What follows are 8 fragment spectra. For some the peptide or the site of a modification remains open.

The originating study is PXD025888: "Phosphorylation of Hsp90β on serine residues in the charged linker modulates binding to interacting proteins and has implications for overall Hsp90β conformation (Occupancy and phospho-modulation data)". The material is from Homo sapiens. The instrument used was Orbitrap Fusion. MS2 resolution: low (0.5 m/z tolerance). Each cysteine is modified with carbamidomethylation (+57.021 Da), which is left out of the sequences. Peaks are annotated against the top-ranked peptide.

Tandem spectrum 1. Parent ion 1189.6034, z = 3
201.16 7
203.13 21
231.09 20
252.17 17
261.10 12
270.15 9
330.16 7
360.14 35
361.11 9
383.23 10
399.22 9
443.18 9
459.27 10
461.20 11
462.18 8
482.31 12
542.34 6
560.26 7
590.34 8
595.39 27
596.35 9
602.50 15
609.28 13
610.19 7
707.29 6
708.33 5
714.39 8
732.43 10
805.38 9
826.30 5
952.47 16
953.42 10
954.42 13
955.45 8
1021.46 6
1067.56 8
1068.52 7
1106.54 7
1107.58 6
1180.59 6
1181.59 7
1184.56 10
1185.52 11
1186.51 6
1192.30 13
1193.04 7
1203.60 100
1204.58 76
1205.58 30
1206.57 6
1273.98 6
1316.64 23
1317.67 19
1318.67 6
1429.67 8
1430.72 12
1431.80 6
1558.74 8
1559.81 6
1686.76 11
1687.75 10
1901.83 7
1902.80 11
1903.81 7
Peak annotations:
ion	m/z
y11	1203.60
y11 13C	1204.58
b3	360.14
y5	595.39
y12	1316.64
a2	203.13
b2	231.09
y12 13C	1317.67
y2	252.17
y11(2+)	602.50
y23(2+)	1192.30
y27(3+)	954.42
y27(2+)	1430.72
y16	1686.76
y11-H2O	1185.52
b4	459.27
y16 13C	1687.75
b10	1184.56
y6	732.43
b3 13C	361.11
y5 13C	596.35
y3	399.22
y6-H2O	714.39
y13	1429.67
y14	1558.74
b5	560.26
y18	1901.83
y10	1106.54
y11-H2O 13C	1186.51
y24(2+)	1273.98
b6	707.29
y14 13C	1559.81
b9	1021.46
b5-H2O	542.34
Call: VMEVTFQGEYPATLVSQGAEIIPSGTEHPVFPK[+8.0142], probability 99%

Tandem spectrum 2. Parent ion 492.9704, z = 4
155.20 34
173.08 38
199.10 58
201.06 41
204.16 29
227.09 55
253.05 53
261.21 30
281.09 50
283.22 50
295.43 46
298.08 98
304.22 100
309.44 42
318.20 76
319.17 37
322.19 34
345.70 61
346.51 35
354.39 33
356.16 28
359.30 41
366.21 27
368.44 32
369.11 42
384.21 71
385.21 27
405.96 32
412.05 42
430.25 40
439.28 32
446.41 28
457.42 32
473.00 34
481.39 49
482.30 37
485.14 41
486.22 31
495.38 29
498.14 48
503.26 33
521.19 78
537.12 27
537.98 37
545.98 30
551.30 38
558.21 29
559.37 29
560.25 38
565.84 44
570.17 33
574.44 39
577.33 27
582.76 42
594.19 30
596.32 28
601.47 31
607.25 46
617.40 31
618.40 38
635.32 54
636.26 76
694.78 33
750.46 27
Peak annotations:
ion	m/z
b2	298.08
y5	521.19
y6	636.26
y4	384.21
y3	283.22
b4	498.14
b3	369.11
y1	155.20
y11(2+)	617.40
y5(2+)	261.21
y9-H2O(2+)	495.38
y15(3+)	558.21
b9-H2O(2+)	537.12
y4-H2O	366.21
Call: CHAEHTPEEEIDHTGAK[+8.0142], probability 99%

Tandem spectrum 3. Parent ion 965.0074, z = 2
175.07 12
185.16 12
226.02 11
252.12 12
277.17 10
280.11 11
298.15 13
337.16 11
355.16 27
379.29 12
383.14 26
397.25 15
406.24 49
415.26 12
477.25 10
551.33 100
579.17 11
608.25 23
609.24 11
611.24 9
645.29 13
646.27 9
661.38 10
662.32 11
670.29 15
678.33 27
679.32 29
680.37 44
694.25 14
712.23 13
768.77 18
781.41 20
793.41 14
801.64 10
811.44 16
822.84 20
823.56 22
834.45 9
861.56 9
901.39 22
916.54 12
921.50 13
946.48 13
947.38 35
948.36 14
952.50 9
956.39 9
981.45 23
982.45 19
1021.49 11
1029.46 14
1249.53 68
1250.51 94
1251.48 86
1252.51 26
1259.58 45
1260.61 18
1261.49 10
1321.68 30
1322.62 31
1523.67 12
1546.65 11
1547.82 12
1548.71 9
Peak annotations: no ion series assigned
Call: not identified

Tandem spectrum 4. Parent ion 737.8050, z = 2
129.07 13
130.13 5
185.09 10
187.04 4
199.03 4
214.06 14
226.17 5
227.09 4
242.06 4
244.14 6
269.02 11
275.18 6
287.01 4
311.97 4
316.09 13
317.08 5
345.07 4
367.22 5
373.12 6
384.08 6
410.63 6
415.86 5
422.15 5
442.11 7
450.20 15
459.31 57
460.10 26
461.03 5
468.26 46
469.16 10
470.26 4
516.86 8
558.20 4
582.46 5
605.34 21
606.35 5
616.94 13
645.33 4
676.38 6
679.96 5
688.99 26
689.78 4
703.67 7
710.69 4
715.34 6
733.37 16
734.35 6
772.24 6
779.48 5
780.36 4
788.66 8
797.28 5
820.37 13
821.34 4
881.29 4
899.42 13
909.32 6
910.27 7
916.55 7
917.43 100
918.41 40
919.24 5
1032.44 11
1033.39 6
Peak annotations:
ion	m/z
y9	917.43
y9(2+)	459.31
y4	468.26
y9 13C	918.41
precursor-H3PO4(2+)	688.99
y5	605.34
y7	733.37
y4-H2O or y9-H2O(2+)	450.20
b3-H3PO4	214.06
y8	820.37
y12-H3PO4(2+)	616.94
y9-H2O	899.42
y10	1032.44
y4 13C	469.16
y1	185.09
y10(2+)	516.86
y7 13C	734.35
y7-H2O	715.34
y6	676.38
b9-H3PO4	772.24
y10 13C	1033.39
b10-H3PO4	909.32
y5 13C	606.35
y7(2+)	367.22
b4-H3PO4	345.07
b5	558.20
y8 13C	821.34
b3	311.97
Call: SGS[+79.9663]MDPSGAHPSVR[+10.0083], probability 90%; else S[+79.9663]GSMDPSGAHPSVR[+10.0083], probability 5%
These differ only in where the modification sits.

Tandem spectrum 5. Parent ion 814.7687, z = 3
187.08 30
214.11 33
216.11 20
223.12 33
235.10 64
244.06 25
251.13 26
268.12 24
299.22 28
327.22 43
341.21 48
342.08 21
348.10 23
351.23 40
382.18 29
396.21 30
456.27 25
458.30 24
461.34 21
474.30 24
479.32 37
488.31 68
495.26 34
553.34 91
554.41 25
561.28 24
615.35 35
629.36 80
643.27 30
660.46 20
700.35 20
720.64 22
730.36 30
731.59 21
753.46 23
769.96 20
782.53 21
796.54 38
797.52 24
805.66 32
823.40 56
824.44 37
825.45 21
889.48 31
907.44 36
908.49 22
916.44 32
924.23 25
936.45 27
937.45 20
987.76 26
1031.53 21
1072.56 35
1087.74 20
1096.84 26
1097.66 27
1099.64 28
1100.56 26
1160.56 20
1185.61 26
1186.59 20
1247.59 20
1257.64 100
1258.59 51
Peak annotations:
ion	m/z
y10	1257.64
y10(2+)	629.36
y10 13C	1258.59
y3	351.23
y4	479.32
b9	1072.56
y5	615.35
y7	916.44
y6	730.36
b10(3+)	396.21
b5(2+)	299.22
b10	1185.61
a4	456.27
y8	1031.53
y4-H2O	461.34
y9	1160.56
b10 13C	1186.59
Call: IK[+8.0142]PHLMSQELPEDWDK[+8.0142]QPVK[+8.0142], probability 99%

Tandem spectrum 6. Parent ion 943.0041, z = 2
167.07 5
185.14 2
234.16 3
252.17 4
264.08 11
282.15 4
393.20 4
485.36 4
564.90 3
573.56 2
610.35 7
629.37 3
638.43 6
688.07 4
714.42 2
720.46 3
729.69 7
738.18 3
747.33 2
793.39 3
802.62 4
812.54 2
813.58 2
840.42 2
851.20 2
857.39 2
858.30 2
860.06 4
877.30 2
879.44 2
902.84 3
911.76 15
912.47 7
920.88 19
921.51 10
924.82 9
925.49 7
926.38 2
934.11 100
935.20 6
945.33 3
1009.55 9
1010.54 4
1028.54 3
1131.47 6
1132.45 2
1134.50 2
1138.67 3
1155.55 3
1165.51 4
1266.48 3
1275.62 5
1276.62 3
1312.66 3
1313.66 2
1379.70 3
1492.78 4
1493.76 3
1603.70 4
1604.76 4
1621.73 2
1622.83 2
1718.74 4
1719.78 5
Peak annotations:
ion	m/z
precursor-H2O(2+)	934.11
b2	264.08
y5	610.35
b11	1275.62
y1-H2O	167.07
y10	1165.51
y15(2+)	860.06
y2	282.15
y13	1492.78
y13 13C	1493.76
b11 13C	1276.62
b6	720.46
y12	1379.70
y14	1621.73
b7	857.39
y1	185.14
y14 13C	1622.83
Call: R[+10.0083]PELLTHSTTEVTQPR[+10.0083], probability 99%

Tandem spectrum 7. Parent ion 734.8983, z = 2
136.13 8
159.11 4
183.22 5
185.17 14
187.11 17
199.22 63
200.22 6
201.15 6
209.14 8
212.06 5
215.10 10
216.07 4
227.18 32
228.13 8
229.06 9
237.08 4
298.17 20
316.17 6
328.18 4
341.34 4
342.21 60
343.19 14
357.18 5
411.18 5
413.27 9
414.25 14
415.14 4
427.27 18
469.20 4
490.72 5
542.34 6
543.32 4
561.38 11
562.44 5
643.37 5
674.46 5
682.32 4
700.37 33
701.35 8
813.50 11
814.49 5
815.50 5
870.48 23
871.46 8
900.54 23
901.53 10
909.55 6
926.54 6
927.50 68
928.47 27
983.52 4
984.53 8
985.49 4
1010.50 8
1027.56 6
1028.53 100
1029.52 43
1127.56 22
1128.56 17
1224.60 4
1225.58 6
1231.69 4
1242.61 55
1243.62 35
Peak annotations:
ion	m/z
y10	1028.53
y9	927.50
a2	199.22
b3	342.21
y12	1242.61
y10 13C	1029.52
y12 13C	1243.62
y6	700.37
b2	227.18
y9 13C	928.47
y8	870.48
y11	1127.56
y2	298.17
y3	427.27
y11 13C	1128.56
y1	185.17
y7	813.50
a4	413.27
y6 13C	701.35
y8 13C	871.46
y10-H2O	1010.50
b2-H2O	209.14
y12-NH3	1225.58
y7 13C	814.49
y5	643.37
y6-H2O	682.32
y12-H2O	1224.60
Call: LLDVTGGLGTDELR[+10.0083], probability 99%

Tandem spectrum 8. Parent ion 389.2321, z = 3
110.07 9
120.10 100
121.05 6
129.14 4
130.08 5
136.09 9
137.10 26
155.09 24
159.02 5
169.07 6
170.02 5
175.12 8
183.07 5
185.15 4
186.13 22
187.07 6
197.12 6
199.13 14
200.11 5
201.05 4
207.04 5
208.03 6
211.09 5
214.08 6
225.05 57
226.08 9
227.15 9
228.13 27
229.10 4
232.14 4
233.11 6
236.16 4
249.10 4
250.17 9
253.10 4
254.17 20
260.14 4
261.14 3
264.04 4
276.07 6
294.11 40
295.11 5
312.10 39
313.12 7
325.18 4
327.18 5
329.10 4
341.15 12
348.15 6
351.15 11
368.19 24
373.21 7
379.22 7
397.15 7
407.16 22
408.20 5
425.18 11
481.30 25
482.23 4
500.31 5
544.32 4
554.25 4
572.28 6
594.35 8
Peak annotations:
ion	m/z
immonium F	120.10
b2	225.05
b3-H2O	294.11
b3	312.10
y1-H2O	137.10
y4	481.30
y3	368.19
y1	155.09
b4-H2O	407.16
y2	254.17
b4	425.18
y3-NH3	351.15
immonium H	110.07
y5	594.35
a2	197.12
b5	572.28
b2-H2O	207.04
b4-H2O 13C	408.20
y2-H2O	236.16
y4 13C	482.23
Call: SHSIFLINVK[+8.0142], probability 99%